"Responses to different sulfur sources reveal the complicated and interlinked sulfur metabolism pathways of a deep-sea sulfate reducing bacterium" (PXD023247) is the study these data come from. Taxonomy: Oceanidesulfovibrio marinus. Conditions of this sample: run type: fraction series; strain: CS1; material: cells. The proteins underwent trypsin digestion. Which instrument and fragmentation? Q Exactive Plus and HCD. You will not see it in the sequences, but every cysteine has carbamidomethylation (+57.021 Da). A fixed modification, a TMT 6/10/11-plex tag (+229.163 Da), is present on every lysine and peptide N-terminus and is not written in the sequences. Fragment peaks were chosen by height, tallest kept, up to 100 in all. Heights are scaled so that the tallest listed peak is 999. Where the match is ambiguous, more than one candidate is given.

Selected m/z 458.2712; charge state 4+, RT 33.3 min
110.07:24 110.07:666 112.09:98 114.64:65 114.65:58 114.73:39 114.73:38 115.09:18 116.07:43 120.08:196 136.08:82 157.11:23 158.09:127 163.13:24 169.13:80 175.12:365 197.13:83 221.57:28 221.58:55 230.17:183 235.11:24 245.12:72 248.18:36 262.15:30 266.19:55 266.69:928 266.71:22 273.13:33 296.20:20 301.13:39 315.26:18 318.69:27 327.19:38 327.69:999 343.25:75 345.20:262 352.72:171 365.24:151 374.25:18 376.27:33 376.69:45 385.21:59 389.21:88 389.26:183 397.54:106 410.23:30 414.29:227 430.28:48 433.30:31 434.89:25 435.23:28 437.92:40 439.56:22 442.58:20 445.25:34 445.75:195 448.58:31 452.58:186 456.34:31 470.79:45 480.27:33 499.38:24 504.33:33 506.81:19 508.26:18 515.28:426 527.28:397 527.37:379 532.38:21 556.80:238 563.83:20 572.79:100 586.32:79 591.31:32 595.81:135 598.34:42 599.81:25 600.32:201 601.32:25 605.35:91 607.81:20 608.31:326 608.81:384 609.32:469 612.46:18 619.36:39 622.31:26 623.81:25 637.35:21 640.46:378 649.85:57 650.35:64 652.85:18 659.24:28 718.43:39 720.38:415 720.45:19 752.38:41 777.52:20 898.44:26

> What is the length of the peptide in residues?
Number of residues: 12.

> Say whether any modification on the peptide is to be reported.
No modification to report.

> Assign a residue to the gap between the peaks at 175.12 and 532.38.
Observed 357.26, residue mass 357.26, matched to lysine (K) with a TMT 6/10/11-plex tag.

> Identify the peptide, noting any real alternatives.
IALLHYADGDKR (confident)

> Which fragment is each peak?
Imm-H 110.07, Imm-R-NH3 112.09, Imm-Y 136.08, y1-H2O 157.11, y1-NH3 158.09, y1 175.12, intact tag 230.17, int YA 235.11, y2 2+ 266.69, int HY-CO 273.13, int HY 301.13, a1 315.26, b1 343.25, y4 2+ 352.72, b5 2+ 389.26, y8 3+ 397.54, y5 2+ 410.23, b2 414.29, y6 2+ 445.75, b6 2+ 470.79, a3 499.38, y7 2+ 527.28, b3 527.37, y2 532.38, b8 2+ 563.83, y8 2+ 595.81, a4 612.46, b4 640.46, b10 2+ 649.85, b10 2+ iso1 650.35, b5 777.52